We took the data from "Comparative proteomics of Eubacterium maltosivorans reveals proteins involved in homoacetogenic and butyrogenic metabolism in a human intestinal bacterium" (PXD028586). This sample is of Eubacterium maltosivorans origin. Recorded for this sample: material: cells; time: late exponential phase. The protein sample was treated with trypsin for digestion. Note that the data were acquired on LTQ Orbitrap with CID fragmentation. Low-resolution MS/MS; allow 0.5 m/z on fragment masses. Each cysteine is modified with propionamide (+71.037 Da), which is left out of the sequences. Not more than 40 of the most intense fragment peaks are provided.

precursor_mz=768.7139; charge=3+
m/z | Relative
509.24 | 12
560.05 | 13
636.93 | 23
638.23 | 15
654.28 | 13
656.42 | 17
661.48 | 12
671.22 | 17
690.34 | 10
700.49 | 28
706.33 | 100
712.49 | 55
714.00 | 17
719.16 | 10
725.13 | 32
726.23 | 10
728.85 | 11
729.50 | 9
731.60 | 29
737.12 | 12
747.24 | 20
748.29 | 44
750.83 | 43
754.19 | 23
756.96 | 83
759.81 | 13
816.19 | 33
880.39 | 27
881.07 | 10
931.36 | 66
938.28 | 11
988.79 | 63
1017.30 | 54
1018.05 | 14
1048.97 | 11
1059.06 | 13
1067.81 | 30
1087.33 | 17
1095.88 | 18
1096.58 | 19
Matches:
1. IGTGDTECALGGETVLFRHEK (prob. 90%)
Chemical formula: C98H158N28O34S; Calculated monoisotopic mass: 2303.1216 Da
Peak identities: 636.93 -> y11++ | 638.23 -> b13++ | 728.85 -> y13++ | 816.19 -> y14++ | 880.39 -> y15++ | 931.36 -> y16++ | 988.79 -> y17++ | 1017.30 -> y18++ | 1067.81 -> y19++